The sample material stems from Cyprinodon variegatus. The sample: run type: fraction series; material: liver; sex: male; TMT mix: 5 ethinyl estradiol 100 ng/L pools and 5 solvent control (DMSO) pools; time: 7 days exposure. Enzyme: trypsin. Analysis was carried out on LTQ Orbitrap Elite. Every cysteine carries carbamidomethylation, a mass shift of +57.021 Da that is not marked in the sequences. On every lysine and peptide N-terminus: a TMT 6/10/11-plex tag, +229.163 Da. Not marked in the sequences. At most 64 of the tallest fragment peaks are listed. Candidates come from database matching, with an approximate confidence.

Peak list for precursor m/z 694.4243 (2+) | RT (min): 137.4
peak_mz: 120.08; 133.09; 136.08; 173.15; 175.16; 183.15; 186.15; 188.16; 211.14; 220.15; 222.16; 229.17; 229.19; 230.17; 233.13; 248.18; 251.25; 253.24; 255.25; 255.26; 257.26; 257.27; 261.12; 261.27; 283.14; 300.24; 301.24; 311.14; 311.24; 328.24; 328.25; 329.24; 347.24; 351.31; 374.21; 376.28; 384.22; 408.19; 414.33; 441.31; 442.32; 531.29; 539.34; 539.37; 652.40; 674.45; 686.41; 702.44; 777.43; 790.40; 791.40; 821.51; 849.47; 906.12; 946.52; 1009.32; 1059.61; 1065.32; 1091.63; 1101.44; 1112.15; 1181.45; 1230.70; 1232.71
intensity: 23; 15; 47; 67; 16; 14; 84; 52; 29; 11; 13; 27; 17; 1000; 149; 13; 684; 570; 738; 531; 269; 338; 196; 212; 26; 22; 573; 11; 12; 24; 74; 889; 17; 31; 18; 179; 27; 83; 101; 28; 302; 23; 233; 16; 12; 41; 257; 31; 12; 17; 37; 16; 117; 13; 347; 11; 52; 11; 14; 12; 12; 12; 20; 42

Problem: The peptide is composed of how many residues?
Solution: It contains 7 residues.

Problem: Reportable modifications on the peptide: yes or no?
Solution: No, nothing to report.

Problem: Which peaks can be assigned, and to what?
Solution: {"y1 +K": 376.28, "y2 +Y": 539.34, "y3 +F": 686.41, "y4 +Y": 849.47, "y5 +P": 946.52, "y6 +I": 1059.61, "b1 +V": 329.24, "b2 +I": 442.32, "b3 +P": 539.37, "b4 +Y": 702.44, "a1": 301.24, "a2": 414.33, "a4": 674.45, "IPY internal": 374.21, "PYF internal": 408.19, "imm. F": 120.08, "imm. Y": 136.08, "tag ion": 230.17}

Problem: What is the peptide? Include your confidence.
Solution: VIPYFYK (99%)

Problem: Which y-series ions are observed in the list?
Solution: y1, y2, y3, y4, y5 and y6.

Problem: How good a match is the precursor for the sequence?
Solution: The error is +1.7 ppm, given a calculated m/z of 694.4231.

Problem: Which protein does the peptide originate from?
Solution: Glutathione S-transferase omega (A0A3Q2DAH8), residues 121 to 127.